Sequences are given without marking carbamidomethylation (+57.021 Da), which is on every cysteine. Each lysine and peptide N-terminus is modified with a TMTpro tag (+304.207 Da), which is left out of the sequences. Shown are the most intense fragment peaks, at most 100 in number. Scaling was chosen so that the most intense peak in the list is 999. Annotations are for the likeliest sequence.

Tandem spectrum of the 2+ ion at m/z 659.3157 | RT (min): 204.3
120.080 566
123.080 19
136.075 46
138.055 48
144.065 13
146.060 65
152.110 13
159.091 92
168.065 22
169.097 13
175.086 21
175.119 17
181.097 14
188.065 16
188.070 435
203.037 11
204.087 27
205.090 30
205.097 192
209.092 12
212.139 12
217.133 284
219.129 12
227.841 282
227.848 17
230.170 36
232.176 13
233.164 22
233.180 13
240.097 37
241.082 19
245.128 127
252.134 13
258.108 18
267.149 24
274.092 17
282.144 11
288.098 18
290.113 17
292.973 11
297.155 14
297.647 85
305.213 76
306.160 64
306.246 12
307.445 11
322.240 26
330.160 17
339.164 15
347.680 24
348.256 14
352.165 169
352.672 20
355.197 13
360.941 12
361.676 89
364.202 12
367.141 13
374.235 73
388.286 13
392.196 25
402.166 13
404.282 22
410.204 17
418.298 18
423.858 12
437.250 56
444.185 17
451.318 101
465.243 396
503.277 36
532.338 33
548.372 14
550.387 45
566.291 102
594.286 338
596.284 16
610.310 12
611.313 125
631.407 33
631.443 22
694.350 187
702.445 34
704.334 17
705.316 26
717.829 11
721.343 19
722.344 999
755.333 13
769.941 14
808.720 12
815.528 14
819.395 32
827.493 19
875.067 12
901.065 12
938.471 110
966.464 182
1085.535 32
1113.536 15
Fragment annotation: 722.344 b3 | 120.080 imm. F | 465.243 b1 | 594.286 b2 | 217.133 int. PF-CO | 205.097 y1 | 694.350 a3 | 966.464 b5 | 352.165 y2 | 245.128 int. PF | 938.471 a5 | 566.291 a2 | 159.091 imm. W | 305.213 whole tag | 437.250 a1 | 240.097 int. EQ-H2O | 819.395 b4 | 1085.535 a6 | 705.316 b3-NH3 | 392.196 int. PFF | 258.108 int. EQ | 704.334 b3-H2O | 596.284 y4 | 1113.536 b6
Leading candidate: CEQPFFW [firm, 98%]
Mods: only the fixed ones
Monoisotopic mass: 1316.6184 Da
Precursor mass error: -1.2 ppm
Bond coverage: 6 of 6
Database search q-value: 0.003
From protein: WD repeat and FYVE domain-containing protein 1 (WDFY1, Q8IWB7)
Location: 290-296
Species: Homo sapiens

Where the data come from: Organism of origin: Homo sapiens. Conditions of this sample: method: TMTpro 18-plex, Orbitrap HCD MS2. Peptides were produced with trypsin as the protease. The fragmentation method was HCD.